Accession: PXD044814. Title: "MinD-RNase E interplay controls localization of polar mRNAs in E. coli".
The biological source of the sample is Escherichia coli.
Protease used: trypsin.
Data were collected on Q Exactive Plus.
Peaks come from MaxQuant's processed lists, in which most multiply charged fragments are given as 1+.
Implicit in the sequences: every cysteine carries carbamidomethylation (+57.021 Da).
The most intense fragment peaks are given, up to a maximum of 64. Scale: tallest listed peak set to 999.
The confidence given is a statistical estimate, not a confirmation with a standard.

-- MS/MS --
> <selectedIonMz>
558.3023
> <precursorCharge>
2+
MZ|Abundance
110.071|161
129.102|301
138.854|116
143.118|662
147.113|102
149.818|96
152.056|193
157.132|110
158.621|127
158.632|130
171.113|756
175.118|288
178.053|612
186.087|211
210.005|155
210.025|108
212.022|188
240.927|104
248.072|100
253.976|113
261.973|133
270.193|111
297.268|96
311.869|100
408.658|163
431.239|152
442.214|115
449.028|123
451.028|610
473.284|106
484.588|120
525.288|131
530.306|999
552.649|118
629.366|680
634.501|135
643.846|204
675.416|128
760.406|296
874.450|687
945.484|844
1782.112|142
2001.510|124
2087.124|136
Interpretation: AVANMVVNAAR - almost certain, 99%
Modified residues: none
Chemical formula: C46H82N16O14S
Theoretical neutral mass: 1114.5917 Da
Share of listed intensity explained: 50%
Cleavages seen: 7 of 10
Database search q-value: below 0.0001
Species: Escherichia coli
Order not fixed by the main ion series: A1-V2, N8-A10
Explained peaks: 175.12 = y1, 431.24 = y4, 530.31 = y5, 629.37 = y6, 760.41 = y7, 874.45 = y8, 945.48 = y9, 171.11 = b2, 143.12 = a2, 186.09 = internal-AN